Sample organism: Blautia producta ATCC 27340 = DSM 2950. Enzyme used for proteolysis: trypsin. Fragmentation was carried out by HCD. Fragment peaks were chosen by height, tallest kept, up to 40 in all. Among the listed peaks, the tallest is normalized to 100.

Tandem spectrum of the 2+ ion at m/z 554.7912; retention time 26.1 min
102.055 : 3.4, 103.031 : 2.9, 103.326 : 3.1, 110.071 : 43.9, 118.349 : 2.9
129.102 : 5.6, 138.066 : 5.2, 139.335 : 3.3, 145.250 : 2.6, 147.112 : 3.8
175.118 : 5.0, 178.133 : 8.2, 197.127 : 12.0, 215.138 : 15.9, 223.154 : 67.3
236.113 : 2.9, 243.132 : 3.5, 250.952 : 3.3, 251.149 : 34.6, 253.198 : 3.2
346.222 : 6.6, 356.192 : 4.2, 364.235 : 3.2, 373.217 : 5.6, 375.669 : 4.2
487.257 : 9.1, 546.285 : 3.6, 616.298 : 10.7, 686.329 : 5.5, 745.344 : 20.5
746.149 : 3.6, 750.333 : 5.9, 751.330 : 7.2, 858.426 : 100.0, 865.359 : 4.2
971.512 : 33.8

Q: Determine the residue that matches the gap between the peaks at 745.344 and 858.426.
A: That is a gap of 113.082, so it matches leucine or isoleucine (L/I) (residue mass 113.084).

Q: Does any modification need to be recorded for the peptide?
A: No, nothing to report.

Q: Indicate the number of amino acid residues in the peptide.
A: 9 residues in total.

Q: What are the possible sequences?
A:
* HIIEENPTR (prob. 99%)

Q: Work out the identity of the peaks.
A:
  175.118 y1
  373.217 y3
  487.257 y4
  616.298 y5
  745.344 y6
  858.426 y7
  971.512 y8
  251.149 b2
  364.235 b3
  356.192 y3-NH3
  346.222 b3-H2O
  223.154 a2
  215.138 int(IE-CO)
  243.132 int(IE)
  102.055 immonium E
  110.071 immonium H

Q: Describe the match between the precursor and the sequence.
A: Calculation gives m/z 554.7909, hence an error of +0.5 ppm.

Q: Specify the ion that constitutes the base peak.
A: Identity of m/z 858.426: y7 - the last 7 residues (IEENPTR), charge 1+.

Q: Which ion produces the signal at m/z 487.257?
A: Assignment for m/z 487.257: y4, i.e. the last 4 residues (NPTR), charge 1+.

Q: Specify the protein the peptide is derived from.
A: Arsenate reductase family protein (GXM18_05625, A0ABX6J873), residues 30 to 38.